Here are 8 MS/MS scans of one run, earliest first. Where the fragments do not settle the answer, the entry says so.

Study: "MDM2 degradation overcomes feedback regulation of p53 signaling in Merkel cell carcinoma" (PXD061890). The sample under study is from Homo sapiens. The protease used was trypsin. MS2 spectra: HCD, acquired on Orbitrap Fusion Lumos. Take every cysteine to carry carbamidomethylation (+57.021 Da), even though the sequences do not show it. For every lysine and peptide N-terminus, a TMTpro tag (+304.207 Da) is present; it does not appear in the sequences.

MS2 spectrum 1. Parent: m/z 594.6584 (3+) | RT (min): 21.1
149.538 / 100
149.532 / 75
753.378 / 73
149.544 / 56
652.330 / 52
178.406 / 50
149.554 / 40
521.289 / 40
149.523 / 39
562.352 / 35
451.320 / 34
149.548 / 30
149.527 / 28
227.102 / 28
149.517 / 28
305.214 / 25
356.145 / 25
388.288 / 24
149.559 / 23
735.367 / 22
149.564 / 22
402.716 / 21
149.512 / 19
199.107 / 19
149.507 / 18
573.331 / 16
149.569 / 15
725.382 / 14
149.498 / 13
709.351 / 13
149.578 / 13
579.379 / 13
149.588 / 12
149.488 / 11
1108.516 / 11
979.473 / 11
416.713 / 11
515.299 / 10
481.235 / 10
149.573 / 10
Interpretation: SEMTPEE(-h2o)LQK (prob. 0.45) or SEMTPE(-h2o)ELQK (prob. 0.20)
The fragments leave the site open.
Annotation, assuming the first:
149.538 / 100 unassigned
149.532 / 75 unassigned
753.378 / 73 b4
149.544 / 56 unassigned
652.330 / 52 b3
178.406 / 50 unassigned
149.554 / 40 unassigned
521.289 / 40 b2
149.523 / 39 unassigned
562.352 / 35 y2-NH3
451.320 / 34 y1
149.548 / 30 unassigned
149.527 / 28 unassigned
227.102 / 28 unassigned
149.517 / 28 unassigned
305.214 / 25 tag ion
356.145 / 25 unassigned
388.288 / 24 unassigned
149.559 / 23 unassigned
735.367 / 22 b4-H2O
149.564 / 22 unassigned
402.716 / 21 unassigned
149.512 / 19 unassigned
199.107 / 19 unassigned
149.507 / 18 unassigned
573.331 / 16 unassigned
149.569 / 15 unassigned
725.382 / 14 a4
149.498 / 13 unassigned
709.351 / 13 unassigned
149.578 / 13 unassigned
579.379 / 13 y2
149.588 / 12 unassigned
149.488 / 11 unassigned
1108.516 / 11 unassigned
979.473 / 11 b6
416.713 / 11 unassigned
515.299 / 10 y6++
481.235 / 10 unassigned
149.573 / 10 unassigned

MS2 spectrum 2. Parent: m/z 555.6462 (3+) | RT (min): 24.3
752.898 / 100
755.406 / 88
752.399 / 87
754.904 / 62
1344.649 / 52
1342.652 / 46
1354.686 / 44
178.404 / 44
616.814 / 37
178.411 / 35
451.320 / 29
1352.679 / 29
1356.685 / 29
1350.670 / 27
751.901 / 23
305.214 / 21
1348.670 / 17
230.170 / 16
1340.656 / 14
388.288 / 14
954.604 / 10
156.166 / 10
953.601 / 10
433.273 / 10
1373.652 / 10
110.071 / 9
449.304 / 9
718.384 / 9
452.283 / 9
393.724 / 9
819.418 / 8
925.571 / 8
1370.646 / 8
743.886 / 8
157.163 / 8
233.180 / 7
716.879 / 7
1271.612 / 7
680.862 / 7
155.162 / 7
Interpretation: none found

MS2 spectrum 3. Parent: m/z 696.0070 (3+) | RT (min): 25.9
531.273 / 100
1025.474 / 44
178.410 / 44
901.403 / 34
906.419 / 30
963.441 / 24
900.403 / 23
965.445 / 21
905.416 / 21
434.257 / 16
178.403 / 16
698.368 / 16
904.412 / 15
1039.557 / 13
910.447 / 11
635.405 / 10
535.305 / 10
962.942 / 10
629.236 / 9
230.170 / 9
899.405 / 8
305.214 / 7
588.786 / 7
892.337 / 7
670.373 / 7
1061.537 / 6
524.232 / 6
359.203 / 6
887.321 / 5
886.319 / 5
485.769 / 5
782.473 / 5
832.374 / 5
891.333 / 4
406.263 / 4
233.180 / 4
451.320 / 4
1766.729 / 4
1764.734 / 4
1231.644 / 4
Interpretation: no peptide assigned

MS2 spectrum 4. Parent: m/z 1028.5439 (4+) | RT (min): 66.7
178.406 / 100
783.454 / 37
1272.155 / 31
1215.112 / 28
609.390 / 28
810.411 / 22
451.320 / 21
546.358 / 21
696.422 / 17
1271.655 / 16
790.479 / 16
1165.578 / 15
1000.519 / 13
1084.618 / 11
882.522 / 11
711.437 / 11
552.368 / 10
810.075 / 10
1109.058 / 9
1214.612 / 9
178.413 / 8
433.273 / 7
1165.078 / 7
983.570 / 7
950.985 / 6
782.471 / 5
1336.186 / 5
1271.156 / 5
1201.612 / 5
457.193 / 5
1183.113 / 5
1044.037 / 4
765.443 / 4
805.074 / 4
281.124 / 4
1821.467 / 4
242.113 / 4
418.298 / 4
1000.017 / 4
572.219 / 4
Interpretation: QIPFPSGTPLHAN(deam)SM(ox)VSENVIQSTAVTTVSSGTK (prob. 0.60) or QIPFPSGTPLHANSM(ox)VSEN(deam)VIQSTAVTTVSSGTK (prob. 0.10)
The fragments leave the site open.
Annotation, assuming the first:
178.406 / 100 unassigned
783.454 / 37 y5
1272.155 / 31 y22-H2O++
1215.112 / 28 unassigned
609.390 / 28 y3
810.411 / 22 unassigned
451.320 / 21 y1
546.358 / 21 b2
696.422 / 17 y4
1271.655 / 16 unassigned
790.479 / 16 b4
1165.578 / 15 b19++ M+1
1000.519 / 13 unassigned
1084.618 / 11 y8
882.522 / 11 y6
711.437 / 11 unassigned
552.368 / 10 y2
810.075 / 10 unassigned
1109.058 / 9 unassigned
1214.612 / 9 b20++
178.413 / 8 unassigned
433.273 / 7 b1
1165.078 / 7 b19++
983.570 / 7 y7
950.985 / 6 unassigned
782.471 / 5 unassigned
1336.186 / 5 unassigned
1271.156 / 5 b21++
1201.612 / 5 unassigned
457.193 / 5 unassigned
1183.113 / 5 unassigned
1044.037 / 4 unassigned
765.443 / 4 y5-H2O
805.074 / 4 unassigned
281.124 / 4 unassigned
1821.467 / 4 unassigned
242.113 / 4 int(PSG)
418.298 / 4 unassigned
1000.017 / 4 b16++
572.219 / 4 unassigned

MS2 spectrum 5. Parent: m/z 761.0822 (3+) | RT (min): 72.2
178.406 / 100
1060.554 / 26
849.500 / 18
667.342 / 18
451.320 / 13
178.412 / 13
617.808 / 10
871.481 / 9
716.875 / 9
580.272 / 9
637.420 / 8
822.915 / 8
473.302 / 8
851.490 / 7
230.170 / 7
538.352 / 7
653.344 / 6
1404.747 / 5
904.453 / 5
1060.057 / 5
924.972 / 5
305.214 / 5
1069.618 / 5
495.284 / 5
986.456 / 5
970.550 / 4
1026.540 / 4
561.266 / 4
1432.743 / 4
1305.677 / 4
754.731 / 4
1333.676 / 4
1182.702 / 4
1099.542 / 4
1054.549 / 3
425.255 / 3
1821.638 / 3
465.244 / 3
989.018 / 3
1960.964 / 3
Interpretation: unassigned

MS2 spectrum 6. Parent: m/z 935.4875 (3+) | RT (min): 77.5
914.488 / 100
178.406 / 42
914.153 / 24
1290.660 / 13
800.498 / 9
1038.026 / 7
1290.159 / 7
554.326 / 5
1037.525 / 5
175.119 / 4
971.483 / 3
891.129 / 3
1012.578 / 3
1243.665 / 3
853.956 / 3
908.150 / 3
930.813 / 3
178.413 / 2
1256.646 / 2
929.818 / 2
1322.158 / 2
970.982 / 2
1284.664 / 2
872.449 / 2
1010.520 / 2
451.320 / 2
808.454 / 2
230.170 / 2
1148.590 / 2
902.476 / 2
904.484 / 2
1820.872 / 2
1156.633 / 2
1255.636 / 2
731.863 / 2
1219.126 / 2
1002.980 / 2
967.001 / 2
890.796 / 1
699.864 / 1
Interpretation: GM(ox)YLSPEGLTAVSGSPDLANLTLR + a sodium ion in place of a proton (+21.982 Da) (site open) (prob. 0.40)
Annotation:
914.488 / 100 unassigned
178.406 / 42 unassigned
914.153 / 24 p-CH4SO+++
1290.660 / 13 unassigned
800.498 / 9 y7
1038.026 / 7 unassigned
1290.159 / 7 unassigned
554.326 / 5 unassigned
1037.525 / 5 unassigned
175.119 / 4 y1
971.483 / 3 unassigned
891.129 / 3 unassigned
1012.578 / 3 y9
1243.665 / 3 y12
853.956 / 3 unassigned
908.150 / 3 unassigned
930.813 / 3 unassigned
178.413 / 2 unassigned
1256.646 / 2 unassigned
929.818 / 2 p-NH3+++
1322.158 / 2 unassigned
970.982 / 2 unassigned
1284.664 / 2 unassigned
872.449 / 2 b5
1010.520 / 2 y20++
451.320 / 2 unassigned
808.454 / 2 b5-CH4SO
230.170 / 2 unassigned
1148.590 / 2 y22++
902.476 / 2 unassigned
904.484 / 2 unassigned
1820.872 / 2 unassigned
1156.633 / 2 y11
1255.636 / 2 unassigned
731.863 / 2 unassigned
1219.126 / 2 unassigned
1002.980 / 2 unassigned
967.001 / 2 y19++
890.796 / 1 unassigned
699.864 / 1 unassigned

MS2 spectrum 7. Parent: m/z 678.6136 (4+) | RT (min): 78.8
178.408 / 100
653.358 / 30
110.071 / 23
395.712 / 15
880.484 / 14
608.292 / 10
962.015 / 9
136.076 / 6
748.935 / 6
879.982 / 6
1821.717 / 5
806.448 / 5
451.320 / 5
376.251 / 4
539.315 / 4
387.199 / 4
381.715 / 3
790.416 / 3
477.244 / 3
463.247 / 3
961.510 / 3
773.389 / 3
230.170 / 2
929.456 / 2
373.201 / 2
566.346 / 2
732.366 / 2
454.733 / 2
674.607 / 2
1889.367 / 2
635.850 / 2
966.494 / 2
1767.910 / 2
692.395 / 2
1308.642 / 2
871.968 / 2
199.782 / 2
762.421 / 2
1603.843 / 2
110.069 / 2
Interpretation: AYNHYFDLIIINDNLDK and a sodium ion in place of a proton (+21.982 Da), position not fixed by the fragments (prob. 0.90)
Annotation:
178.408 / 100 unassigned
653.358 / 30 b3
110.071 / 23 immonium H
395.712 / 15 b4++
880.484 / 14 unassigned
608.292 / 10 b7++
962.015 / 9 unassigned
136.076 / 6 immonium Y
748.935 / 6 y10++
879.982 / 6 y12++
1821.717 / 5 unassigned
806.448 / 5 y11++
451.320 / 5 y1
376.251 / 4 b1
539.315 / 4 b2
387.199 / 4 b4-NH3++
381.715 / 3 unassigned
790.416 / 3 b4
477.244 / 3 b5++
463.247 / 3 unassigned
961.510 / 3 y13++
773.389 / 3 b4-NH3
230.170 / 2 unassigned
929.456 / 2 unassigned
373.201 / 2 unassigned
566.346 / 2 y2
732.366 / 2 unassigned
454.733 / 2 unassigned
674.607 / 2 unassigned
1889.367 / 2 unassigned
635.850 / 2 y8++
966.494 / 2 unassigned
1767.910 / 2 unassigned
692.395 / 2 y9++
1308.642 / 2 unassigned
871.968 / 2 unassigned
199.782 / 2 unassigned
762.421 / 2 a4
1603.843 / 2 unassigned
110.069 / 2 unassigned

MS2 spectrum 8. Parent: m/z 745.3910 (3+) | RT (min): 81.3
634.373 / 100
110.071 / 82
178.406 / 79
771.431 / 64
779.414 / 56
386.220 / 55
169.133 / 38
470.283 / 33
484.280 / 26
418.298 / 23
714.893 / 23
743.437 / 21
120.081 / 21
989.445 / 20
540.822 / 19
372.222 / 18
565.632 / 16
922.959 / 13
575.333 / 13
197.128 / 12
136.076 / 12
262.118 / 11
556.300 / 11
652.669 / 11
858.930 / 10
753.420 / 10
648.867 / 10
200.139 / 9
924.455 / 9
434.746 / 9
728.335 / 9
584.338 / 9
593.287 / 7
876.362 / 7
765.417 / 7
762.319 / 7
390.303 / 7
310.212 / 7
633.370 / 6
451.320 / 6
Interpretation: ITDHPVLSFNEHFNIF (prob. 0.99)
Annotation:
634.373 / 100 b3
110.071 / 82 immonium H
178.406 / 79 unassigned
771.431 / 64 b4
779.414 / 56 b11++
386.220 / 55 b4++
169.133 / 38 int(PV-CO)
470.283 / 33 unassigned
484.280 / 26 b6++
418.298 / 23 b1
714.893 / 23 b10++
743.437 / 21 a4
120.081 / 21 immonium F
989.445 / 20 unassigned
540.822 / 19 b7++
372.222 / 18 unassigned
565.632 / 16 unassigned
922.959 / 13 unassigned
575.333 / 13 b8-H2O++
197.128 / 12 int(PV)
136.076 / 12 unassigned
262.118 / 11 int(FN)
556.300 / 11 unassigned
652.669 / 11 unassigned
858.930 / 10 unassigned
753.420 / 10 b4-H2O
648.867 / 10 b9-H2O++
200.139 / 9 unassigned
924.455 / 9 unassigned
434.746 / 9 b5++
728.335 / 9 unassigned
584.338 / 9 b8++
593.287 / 7 unassigned
876.362 / 7 unassigned
765.417 / 7 unassigned
762.319 / 7 unassigned
390.303 / 7 a1
310.212 / 7 int(PVL)
633.370 / 6 unassigned
451.320 / 6 unassigned